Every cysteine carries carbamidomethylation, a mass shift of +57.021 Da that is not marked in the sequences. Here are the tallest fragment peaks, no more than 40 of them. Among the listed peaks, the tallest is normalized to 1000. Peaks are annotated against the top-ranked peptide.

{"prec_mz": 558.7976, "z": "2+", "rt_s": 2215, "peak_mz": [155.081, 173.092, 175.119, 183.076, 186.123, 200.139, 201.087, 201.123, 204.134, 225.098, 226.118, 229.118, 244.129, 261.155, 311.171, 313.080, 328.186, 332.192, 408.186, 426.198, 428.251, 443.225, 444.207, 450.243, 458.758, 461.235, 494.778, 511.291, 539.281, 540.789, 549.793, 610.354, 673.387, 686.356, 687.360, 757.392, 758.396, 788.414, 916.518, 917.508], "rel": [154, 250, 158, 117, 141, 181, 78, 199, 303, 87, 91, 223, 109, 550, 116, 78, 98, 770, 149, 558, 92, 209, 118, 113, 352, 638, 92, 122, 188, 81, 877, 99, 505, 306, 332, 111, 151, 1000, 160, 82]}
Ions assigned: y2 +GK 204.134 | y3 +G 261.155 | y4 +A 332.192 | y5 +E 461.235 | y7 +LV 673.387 | y8 +D 788.414 | y9++ +K 458.758 | b2 +EA 201.087 | b4 +KD 444.207 | y2-H2O 186.123 | y3-NH3 244.129 | y5-H2O 443.225 | y9-NH3++ 450.243 | b2-H2O 183.076 | b3-H2O 311.171 | b4-H2O 426.198 | b5-H2O 539.281 | a2 173.092 | p-H2O++ 549.793 | internal AK 200.139 | internal DL-CO 201.123 | internal DL 229.118 | internal DLV 328.186 | internal AKDL 428.251
Peptide: EAKDLVEAGGK, near certain, 99%
Modifications: none; Chemical formula: C47H81N13O18; Calculated monoisotopic mass: 1115.5823 Da; Matched intensity: 78%; Backbone bonds with an ion: 7 of 10; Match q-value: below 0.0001; Protein: Large ribosomal subunit protein bL12 (rplL, Q5LMQ4); Protein positions: 88-98; Neutral mass: 1115.581 Da; Order taken from the database: E1-A2, L5-V6, G10-K11

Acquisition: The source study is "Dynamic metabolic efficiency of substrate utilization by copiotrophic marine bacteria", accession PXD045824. Organisms in this study: Alteromonas macleodii and Ruegeria pomeroyi DSS-3. Recorded for this sample: strain: DSS-3; material: cells; medium: acetate. The proteins had been digested by trypsin. Data acquired on Orbitrap Fusion.